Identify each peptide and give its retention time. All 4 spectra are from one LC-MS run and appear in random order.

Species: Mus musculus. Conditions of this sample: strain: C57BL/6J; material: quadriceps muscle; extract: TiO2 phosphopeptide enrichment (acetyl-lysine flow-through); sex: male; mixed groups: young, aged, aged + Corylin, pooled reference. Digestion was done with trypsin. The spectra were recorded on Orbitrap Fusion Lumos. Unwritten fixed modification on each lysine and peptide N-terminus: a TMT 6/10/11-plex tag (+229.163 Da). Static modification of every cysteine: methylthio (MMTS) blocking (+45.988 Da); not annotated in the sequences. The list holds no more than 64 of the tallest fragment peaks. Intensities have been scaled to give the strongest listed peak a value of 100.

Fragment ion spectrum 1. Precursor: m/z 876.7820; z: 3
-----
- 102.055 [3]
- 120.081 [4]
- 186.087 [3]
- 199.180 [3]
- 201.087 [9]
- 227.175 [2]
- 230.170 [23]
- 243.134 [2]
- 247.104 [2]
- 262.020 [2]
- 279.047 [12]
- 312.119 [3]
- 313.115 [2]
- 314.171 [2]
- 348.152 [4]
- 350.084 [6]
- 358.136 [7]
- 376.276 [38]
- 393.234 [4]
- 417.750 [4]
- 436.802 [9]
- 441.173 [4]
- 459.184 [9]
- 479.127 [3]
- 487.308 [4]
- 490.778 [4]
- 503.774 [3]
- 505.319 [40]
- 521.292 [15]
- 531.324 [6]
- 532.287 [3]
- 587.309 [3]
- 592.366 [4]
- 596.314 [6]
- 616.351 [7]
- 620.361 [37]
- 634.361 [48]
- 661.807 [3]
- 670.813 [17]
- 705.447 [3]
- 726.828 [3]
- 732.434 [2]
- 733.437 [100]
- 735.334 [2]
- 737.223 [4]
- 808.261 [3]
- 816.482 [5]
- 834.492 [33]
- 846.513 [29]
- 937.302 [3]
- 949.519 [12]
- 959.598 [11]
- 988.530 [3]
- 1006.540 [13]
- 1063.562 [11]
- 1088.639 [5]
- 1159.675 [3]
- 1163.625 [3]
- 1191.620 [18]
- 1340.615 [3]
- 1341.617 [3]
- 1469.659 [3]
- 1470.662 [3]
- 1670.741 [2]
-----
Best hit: YQVITN(deam)GGQCEAELIVEEK
Conf.: confident, 99%
Not ruled out: none
Peak annotations: 102.055 immonium E; 186.087 int. GQ; 199.180 int. LI-CO; 201.087 int. EA; 227.175 int. LI; 230.170 whole tag; 243.134 int. EL; 279.047 int. CE; 314.171 int. AEL; 350.084 int. CEA; 358.136 int. N(deam)GGQ; 376.276 y1; 393.234 b1; 479.127 int. CEAE; 487.308 y2-H2O; 505.319 y2; 521.292 b2; 592.366 a3; 616.351 y3-H2O; 620.361 b3; 634.361 y3; 816.482 b5-H2O; 834.492 b5; 846.513 y5; 949.519 b6; 959.598 y6; 988.530 b7-H2O; 1006.540 b7; 1063.562 b8; 1088.639 y7; 1159.675 y8; 1163.625 a9; 1191.620 b9; 1340.615 b10; 1341.617 b10 M+1; 1469.659 b11; 1470.662 b11 M+1
RT (min): 71.8

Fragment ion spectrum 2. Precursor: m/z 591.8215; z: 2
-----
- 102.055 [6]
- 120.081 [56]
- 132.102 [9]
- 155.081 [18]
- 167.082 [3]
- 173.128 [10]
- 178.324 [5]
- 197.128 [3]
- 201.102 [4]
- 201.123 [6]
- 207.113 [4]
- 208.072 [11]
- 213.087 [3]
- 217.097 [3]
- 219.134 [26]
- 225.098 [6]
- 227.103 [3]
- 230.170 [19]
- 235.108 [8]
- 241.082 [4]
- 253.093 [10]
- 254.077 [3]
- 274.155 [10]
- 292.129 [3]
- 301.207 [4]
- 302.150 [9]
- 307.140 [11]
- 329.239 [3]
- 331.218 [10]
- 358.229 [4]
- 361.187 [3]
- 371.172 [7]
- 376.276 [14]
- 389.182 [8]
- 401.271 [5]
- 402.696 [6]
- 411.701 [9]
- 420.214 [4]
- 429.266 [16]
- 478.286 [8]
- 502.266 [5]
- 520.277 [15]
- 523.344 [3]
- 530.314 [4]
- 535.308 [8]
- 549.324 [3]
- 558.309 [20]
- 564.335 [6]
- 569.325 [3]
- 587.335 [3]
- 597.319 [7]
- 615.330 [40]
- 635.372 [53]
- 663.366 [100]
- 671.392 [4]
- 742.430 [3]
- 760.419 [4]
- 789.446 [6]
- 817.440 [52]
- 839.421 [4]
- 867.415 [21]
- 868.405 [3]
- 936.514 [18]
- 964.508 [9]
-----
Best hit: TFGGAPGFSL
Conf.: confident, 99%
Not ruled out: none
Peak annotations: 120.081 immonium F; 132.102 y1; 155.081 int. PG; 201.123 y2-H2O; 207.113 int. FS-CO; 217.097 int. FS-H2O; 219.134 y2; 230.170 whole tag; 235.108 int. FS; 292.129 int. GFS; 302.150 int. PGF; 331.218 b1; 389.182 int. PGFS; 478.286 b2; 502.266 y5-H2O; 520.277 y5; 535.308 b3; 635.372 a5; 663.366 b5; 760.419 b6; 789.446 a7; 817.440 b7; 936.514 a8; 964.508 b8
RT (min): 70.2

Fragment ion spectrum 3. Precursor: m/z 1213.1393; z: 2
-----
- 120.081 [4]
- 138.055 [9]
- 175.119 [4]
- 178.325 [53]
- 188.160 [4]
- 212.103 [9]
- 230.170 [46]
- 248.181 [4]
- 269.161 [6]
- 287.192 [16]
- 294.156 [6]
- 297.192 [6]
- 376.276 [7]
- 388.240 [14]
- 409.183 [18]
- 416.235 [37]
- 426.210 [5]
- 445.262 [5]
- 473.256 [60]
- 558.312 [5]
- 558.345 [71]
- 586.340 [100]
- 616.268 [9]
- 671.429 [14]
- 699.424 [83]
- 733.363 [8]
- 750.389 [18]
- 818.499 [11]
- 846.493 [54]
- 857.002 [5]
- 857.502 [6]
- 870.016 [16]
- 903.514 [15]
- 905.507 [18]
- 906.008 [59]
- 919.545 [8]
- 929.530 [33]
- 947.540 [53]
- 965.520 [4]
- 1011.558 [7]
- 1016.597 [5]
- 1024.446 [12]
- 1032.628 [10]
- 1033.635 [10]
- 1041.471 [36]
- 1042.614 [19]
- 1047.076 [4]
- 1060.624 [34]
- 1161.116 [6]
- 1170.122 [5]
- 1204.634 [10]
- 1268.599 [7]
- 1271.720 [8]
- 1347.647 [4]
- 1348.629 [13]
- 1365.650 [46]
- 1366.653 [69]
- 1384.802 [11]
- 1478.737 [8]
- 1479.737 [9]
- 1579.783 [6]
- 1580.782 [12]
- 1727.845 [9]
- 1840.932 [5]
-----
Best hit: GEGILFTLPGGIPGRDPNANNS
Conf.: confident, 99%
Not ruled out: none
Peak annotations: 120.081 immonium F; 212.103 int. PN; 230.170 whole tag; 287.192 b1; 388.240 a2; 416.235 b2; 426.210 int. PGRD; 445.262 a3; 473.256 b3; 558.345 a4; 586.340 b4; 616.268 y6; 671.429 a5; 699.424 b5; 818.499 a6; 846.493 b6; 905.507 b16^2; 919.545 a7; 929.530 b7-H2O; 947.540 b7; 1024.446 y10-NH3; 1032.628 a8; 1033.635 a8 M+1; 1041.471 y10; 1042.614 b8-H2O; 1060.624 b8; 1204.634 prec-NH3^2; 1268.599 y13; 1271.720 b11; 1347.647 y14-H2O; 1348.629 y14-NH3; 1365.650 y14; 1366.653 y14 M+1; 1384.802 b12; 1478.737 y15; 1479.737 y15 M+1; 1579.783 y16
RT (min): 71.8

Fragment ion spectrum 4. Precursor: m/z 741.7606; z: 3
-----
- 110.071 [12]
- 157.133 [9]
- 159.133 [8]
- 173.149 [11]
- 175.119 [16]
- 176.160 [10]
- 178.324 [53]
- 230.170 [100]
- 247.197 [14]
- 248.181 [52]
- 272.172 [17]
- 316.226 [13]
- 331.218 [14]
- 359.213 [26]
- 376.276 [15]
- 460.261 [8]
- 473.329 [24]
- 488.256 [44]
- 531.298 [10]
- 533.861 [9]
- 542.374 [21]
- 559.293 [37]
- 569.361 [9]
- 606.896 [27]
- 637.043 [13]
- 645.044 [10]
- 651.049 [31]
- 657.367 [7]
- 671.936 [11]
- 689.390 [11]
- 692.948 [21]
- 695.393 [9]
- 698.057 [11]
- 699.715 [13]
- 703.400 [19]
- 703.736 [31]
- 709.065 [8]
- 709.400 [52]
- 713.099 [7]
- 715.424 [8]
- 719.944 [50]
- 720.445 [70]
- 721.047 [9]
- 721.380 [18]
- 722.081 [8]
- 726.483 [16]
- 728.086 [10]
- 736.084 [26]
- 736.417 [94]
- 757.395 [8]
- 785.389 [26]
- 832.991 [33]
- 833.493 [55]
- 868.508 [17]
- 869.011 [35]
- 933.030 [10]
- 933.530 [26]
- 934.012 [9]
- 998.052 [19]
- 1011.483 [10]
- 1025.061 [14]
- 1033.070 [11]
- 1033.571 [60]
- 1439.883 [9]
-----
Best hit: EEAPEPEEKPRPK
Conf.: confident, 99%
Not ruled out: none
Peak annotations: 230.170 whole tag; 331.218 a1; 359.213 b1; 376.276 y1; 460.261 a2; 473.329 y2; 488.256 b2; 531.298 a3; 533.861 y5-NH3^2; 542.374 y5^2; 559.293 b3; 606.896 y6^2; 719.944 y8^2; 720.445 y8^2 M+1; 726.483 y4; 736.084 prec-NH3^3; 757.395 a5; 785.389 b5; 832.991 y10^2; 833.493 y10^2 M+1; 868.508 y11^2; 869.011 y11^2 M+1; 933.030 y12^2; 1011.483 b7
RT (min): 26.6